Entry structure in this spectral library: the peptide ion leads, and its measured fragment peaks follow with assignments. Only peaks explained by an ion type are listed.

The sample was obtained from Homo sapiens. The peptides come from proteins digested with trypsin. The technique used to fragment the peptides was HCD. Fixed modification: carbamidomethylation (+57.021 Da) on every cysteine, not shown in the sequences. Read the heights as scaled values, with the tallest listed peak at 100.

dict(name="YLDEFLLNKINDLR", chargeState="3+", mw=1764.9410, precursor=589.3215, masses=[102.055, 120.081, 136.076, 175.119, 199.181, 200.138, 201.123, 217.082, 227.175, 228.134, 229.118, 233.164, 245.076, 249.159, 261.159, 288.202, 392.145, 517.269, 630.355, 758.448, 872.489, 985.579], heights=[5, 59, 100, 20, 11, 5, 8, 6, 5, 5, 6, 26, 21, 29, 19, 42, 13, 7, 7, 5, 14, 11], assignment=["imm E", "imm F", "imm Y", "y1", "int. LL-CO", "int. LN-CO", "int. LD-CO", "int. DE-CO", "int. LL", "int. LN", "int. LD", "int. FL-CO", "int. DE", "a2", "int. FL", "y2", "int. DEF", "y4", "y5", "y6", "y7", "y8"])
Certainty: 0.99

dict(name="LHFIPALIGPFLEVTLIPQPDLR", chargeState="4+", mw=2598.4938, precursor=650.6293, masses=[217.133, 226.119, 245.128, 251.150, 288.203, 302.151, 363.200, 396.743, 398.219, 415.234, 487.256, 500.282, 511.300, 679.394, 724.924, 725.395, 792.477, 838.477, 905.559, 951.560, 952.551, 962.583, 1052.611], heights=[2, 11, 4, 10, 36, 4, 14, 3, 22, 3, 3, 16, 16, 19, 3, 100, 27, 8, 12, 3, 2, 9, 7], assignment=["int. PF-CO", "int. PQ", "int. PF", "b2", "y2", "int. GPF", "y6++", "b7++", "b3", "int. IGPF", "int. PFLE", "y4", "b4", "b6", "b13++", "y6", "b7", "y7", "b8", "y8", "y17-NH3++", "b9", "y9"])
Certainty: 0.99

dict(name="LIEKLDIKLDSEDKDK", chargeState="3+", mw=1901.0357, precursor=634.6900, masses=[102.055, 129.102, 130.086, 147.113, 199.180, 227.175, 244.129, 262.139, 357.213, 371.230, 390.234, 486.254, 712.431, 721.334, 836.356, 838.446, 949.445, 1077.547], heights=[6, 100, 14, 15, 44, 7, 8, 10, 5, 5, 6, 6, 8, 11, 13, 5, 19, 6], assignment=["imm E", "y1-H2O", "y1-NH3", "y1", "a2", "b2", "y2-H2O", "y2", "int. KLD", "int. IEK", "y3", "int. EKLD", "b6", "y6", "y7", "y14++", "y8", "y9"])
Certainty: 0.90

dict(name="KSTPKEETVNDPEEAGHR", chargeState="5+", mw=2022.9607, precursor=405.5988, masses=[175.119, 198.123, 199.107, 202.082, 226.154, 227.103, 230.077, 265.796, 276.136, 299.171, 312.178, 317.181, 340.658, 356.145, 369.200, 389.186, 398.190, 440.235, 442.229, 451.234, 455.703, 512.724, 551.268, 569.278, 585.289, 680.310, 684.356, 698.320, 795.373], heights=[28, 10, 22, 7, 7, 18, 8, 24, 8, 7, 9, 18, 24, 8, 25, 6, 100, 42, 22, 22, 7, 8, 11, 52, 20, 10, 6, 44, 23], assignment=["y1", "b2-H2O", "b2-NH3", "int. ND-CO", "int. PK", "int. PE", "int. ND", "y7+++", "y5-H2O++", "b3-H2O", "y2", "b3", "y6-H2O++", "int. PEE", "y3", "y7-H2O++", "y7++", "y4", "b8-H2O++", "b8++", "y8++", "y9++", "y5-H2O", "y5", "int. PKEET", "y6-H2O", "int. PKEETV", "y6", "y7"])
Certainty: 0.99